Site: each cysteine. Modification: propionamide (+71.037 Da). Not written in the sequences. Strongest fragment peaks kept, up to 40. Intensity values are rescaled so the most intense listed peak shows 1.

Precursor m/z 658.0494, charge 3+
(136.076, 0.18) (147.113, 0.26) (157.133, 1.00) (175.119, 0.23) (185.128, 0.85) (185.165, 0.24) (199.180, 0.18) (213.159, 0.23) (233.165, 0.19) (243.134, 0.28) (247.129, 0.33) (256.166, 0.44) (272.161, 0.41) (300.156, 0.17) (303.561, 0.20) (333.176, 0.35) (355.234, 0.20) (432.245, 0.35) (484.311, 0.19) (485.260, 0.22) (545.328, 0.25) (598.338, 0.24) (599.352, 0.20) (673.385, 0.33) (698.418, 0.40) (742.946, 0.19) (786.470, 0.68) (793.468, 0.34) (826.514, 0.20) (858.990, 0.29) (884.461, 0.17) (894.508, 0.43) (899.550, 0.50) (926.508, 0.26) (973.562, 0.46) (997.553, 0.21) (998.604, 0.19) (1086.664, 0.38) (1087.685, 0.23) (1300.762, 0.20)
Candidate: ALAMTALDVIFKPELLAR
Confidence in the match: secure, 99%
Close rivals: -
Modifications: none
Molecular formula: C91H154N22O24S
Bonds covered: 9 of 17
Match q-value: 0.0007
Residues whose order the peaks leave open: A1-L2, A6-L7, D8-V9, I10-F11, P13-A17
Peak identities: y1 (175.119) | y6 (698.418) | y7 (826.514) | y9 (1086.664) | y11 (1300.762) | y13(2+) (742.946) | y14(2+) (793.468) | y15(2+) (858.990) | y16(2+) (894.508) | b2 (185.128) | b3 (256.166) | a2 (157.133) | int. ALD (300.156)

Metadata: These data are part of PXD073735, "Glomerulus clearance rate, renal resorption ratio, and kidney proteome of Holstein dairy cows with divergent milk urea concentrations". Taxonomy: Bos taurus. The protein sample was treated with trypsin for digestion. MS instrument: Q Exactive HF.